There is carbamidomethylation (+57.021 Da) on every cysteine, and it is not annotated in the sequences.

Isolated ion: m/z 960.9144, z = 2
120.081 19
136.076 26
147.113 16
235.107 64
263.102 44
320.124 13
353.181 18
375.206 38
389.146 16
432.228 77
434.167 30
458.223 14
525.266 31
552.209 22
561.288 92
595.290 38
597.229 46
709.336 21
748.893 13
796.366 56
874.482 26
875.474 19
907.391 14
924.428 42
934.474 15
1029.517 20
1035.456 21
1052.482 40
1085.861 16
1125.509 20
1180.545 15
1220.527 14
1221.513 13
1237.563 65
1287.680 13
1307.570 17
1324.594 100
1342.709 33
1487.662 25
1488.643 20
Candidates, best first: {"DFGNYSGQQQSNYGPMK": 0.99}
Mass error: +1.8 ppm
Matched intensity: 68%
Backbone bonds with an ion: 14 of 16
Precursor neutral mass: 1919.814 Da
Stretches of unproven order: D1-F2, P15-M16
Labelled peaks: 147.113 is y1+, 375.206 is y3+, 432.228 is y4+, 595.290 is y5+, 709.336 is y6+, 796.366 is y7+, 924.428 is y8+, 1052.482 is y9+, 1180.545 is y10+, 1237.563 is y11+, 1324.594 is y12+, 1487.662 is y13+, 263.102 is b2+, 320.124 is b3+, 434.167 is b4+, 597.229 is b5+, 907.391 is y8-NH3+, 1035.456 is y9-NH3+, 1220.527 is y11-NH3+, 1307.570 is y12-NH3+, 235.107 is a2+, 120.081 is immonium F, 136.076 is immonium Y

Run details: Origin (species): Homo sapiens. Sample conditions: method: Q Exactive, LC-MS/MS. Which fragmentation method? HCD.